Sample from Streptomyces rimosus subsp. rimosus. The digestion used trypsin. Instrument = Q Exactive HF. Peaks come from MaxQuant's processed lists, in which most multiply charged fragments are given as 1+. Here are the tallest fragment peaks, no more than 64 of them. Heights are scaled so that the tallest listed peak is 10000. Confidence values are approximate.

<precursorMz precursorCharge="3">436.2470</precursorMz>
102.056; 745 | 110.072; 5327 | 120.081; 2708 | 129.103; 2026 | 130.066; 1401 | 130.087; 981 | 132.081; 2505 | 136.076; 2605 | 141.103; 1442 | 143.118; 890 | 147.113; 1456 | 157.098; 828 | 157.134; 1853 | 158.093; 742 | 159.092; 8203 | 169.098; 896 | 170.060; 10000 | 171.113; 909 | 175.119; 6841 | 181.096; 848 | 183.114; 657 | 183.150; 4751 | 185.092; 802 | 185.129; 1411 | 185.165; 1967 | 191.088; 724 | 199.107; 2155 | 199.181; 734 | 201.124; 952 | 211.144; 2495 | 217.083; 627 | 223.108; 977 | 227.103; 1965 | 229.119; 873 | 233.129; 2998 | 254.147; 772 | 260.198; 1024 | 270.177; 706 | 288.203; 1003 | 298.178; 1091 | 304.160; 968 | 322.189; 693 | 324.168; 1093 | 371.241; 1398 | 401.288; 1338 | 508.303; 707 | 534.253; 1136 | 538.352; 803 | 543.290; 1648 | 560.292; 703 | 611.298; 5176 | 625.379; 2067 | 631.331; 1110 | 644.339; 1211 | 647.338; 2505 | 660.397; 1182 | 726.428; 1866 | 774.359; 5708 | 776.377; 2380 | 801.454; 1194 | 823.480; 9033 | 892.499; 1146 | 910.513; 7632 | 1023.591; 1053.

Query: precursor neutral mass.
That works out to 1305.719 Da: (m/z − 1.00728) × 3.

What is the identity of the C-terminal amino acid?
R, that is, arginine.

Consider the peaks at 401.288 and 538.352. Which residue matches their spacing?
A difference of 137.064 is observed; it matches histidine (H), residue mass 137.059.

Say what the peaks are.
y1 +R (175.119); y2 +L (288.203); y3 +L (401.288); y4 +H (538.352); y5 +S (625.379); y6 +T (726.428); y7 +P (823.480); y8 +S (910.513); y9 +L (1023.591); y1-NH3 (158.093); y8-H2O (892.499); int(PLS) (298.178); H immonium (110.072); W immonium (159.092)

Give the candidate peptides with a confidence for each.
  WPLSPTSHLLR (confident, 99%)

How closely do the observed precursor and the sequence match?
Since the calculated m/z is 436.2471, the error works out to -0.1 ppm.

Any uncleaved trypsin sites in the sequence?
No.

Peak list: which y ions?
y1, y2, y3, y4, y5, y6, y7, y8 and y9.